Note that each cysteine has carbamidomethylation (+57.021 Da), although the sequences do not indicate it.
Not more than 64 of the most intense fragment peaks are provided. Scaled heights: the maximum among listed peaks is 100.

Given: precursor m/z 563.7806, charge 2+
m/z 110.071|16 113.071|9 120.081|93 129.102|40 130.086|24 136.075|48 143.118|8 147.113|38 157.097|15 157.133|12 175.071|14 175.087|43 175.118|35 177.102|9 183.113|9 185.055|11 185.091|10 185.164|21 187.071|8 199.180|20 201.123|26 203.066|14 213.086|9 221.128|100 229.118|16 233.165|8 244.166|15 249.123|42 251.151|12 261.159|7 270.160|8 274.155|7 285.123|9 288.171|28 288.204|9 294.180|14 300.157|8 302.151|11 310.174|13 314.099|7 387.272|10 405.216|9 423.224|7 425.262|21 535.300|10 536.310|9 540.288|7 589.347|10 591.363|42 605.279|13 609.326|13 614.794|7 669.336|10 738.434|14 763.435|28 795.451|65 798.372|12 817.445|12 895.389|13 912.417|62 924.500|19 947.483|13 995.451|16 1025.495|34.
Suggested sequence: DSEGFGFVLR (99%)
Elemental formula: C51H75N13O16
Precursor mass error: +1.0 ppm
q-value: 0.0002
Neutral mass: 1125.547 Da
Annotated peaks: 120.081 is immonium F; 175.071 is a2; 175.118 is y1; 185.055 is b2-H2O; 203.066 is b2; 288.204 is y2; 314.099 is b3-H2O; 387.272 is y3; 591.363 is y5; 738.434 is y6; 795.451 is y7; 924.500 is y8

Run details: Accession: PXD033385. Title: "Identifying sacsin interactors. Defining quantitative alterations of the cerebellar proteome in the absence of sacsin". Species listed for the study: Homo sapiens and Mus musculus. Sample details: strain: C57BL/6; material: cerebellum; genotype: Sacs knockout; extract: whole tissue lysate (8 M urea); method: Orbitrap Exploris 480. Digestion: trypsin. Fragmentation type: HCD.